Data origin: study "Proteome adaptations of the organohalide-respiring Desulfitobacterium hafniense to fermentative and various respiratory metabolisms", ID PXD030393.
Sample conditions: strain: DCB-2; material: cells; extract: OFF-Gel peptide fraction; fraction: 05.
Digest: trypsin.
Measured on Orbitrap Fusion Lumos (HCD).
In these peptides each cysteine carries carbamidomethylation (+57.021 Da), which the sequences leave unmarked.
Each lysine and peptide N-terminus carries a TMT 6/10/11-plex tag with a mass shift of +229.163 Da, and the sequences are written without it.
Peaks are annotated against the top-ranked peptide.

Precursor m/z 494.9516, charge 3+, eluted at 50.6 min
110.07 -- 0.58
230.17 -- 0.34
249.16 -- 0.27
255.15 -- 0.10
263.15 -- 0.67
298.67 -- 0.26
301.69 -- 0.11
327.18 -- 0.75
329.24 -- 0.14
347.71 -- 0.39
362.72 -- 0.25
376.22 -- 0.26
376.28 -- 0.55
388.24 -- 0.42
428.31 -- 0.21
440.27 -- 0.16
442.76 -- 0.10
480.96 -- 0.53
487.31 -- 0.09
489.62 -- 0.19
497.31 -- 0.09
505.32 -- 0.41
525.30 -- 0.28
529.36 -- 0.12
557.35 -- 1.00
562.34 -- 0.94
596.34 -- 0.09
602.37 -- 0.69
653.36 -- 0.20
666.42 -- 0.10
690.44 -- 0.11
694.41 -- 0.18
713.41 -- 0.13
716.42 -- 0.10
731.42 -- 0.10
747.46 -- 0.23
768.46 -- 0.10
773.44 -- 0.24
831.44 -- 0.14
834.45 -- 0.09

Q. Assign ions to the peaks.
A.
376.28 y1 +K
505.32 y2 +E
602.37 y3 +P
301.69 y3^2+
731.42 y4 +E
388.24 b2 +SA
525.30 b3 +H
263.15 b3^2+
596.34 b4 +A
298.67 b4^2+
653.36 b5 +G
327.18 b5^2+
487.31 y2-H2O
713.41 y4-H2O
497.31 a3
110.07 immonium H
230.17 tag ion

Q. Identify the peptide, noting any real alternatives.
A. SAHAGVEPEK
Match confidence: firm